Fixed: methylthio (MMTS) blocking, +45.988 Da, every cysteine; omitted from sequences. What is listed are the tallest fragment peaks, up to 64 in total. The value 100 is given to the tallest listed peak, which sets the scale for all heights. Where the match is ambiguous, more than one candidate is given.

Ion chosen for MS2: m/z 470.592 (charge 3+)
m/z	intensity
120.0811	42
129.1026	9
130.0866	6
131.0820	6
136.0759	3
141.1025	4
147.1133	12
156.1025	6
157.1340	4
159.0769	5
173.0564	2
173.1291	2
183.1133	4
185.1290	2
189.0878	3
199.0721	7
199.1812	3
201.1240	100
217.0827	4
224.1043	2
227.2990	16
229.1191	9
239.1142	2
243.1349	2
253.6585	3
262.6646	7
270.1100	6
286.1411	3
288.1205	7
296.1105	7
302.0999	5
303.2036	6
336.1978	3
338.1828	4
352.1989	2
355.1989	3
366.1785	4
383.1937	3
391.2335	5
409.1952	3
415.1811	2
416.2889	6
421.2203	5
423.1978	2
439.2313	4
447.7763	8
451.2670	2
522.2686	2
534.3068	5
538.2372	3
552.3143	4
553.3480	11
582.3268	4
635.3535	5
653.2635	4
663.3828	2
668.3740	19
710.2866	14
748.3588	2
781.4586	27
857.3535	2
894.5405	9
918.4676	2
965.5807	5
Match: DIESALLDHLGVK
Posterior probability: 99%
PTMs: none
Monoisotopic mass: 1408.7562 Da
Share of listed intensity explained: 60%
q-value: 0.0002
Fragment assignments:
* 147.1133 = y(1)
* 303.2036 = y(3)
* 416.2889 = y(4)
* 553.3480 = y(5)
* 668.3740 = y(6)
* 781.4586 = y(7)
* 391.2335 = y(7)^2
* 894.5405 = y(8)
* 447.7763 = y(8)^2
* 965.5807 = y(9)
* 229.1191 = b(2)
* 129.1026 = y(1)-H2O
* 130.0866 = y(1)-NH3
* 582.3268 = y(11)-H2O^2
* 201.1240 = a(2)
* 131.0820 = int(SA-CO)
* 157.1340 = int(AL-CO)
* 159.0769 = int(SA)
* 185.1290 = int(AL)
* 189.0878 = int(ES-CO)
* 199.0721 = int(ES-H2O)
* 217.0827 = int(ES)
* 243.1349 = int(IE)
* 270.1100 = int(ESA-H2O)
* 288.1205 = int(ESA)
* 366.1785 = int(LDH)
* 423.1978 = int(DHLG)

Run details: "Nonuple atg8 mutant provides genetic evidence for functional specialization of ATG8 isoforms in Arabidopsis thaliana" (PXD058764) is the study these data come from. Sample source (organism): Arabidopsis thaliana. Recorded for this sample: strain: Col-0; material: seedlings, 7-day-old; extract: streptavidin pull-down of biotinylated proteins, on-bead trypsin digest. Proteins were digested with trypsin. The spectra come from Orbitrap Exploris 480, and fragmentation was by HCD.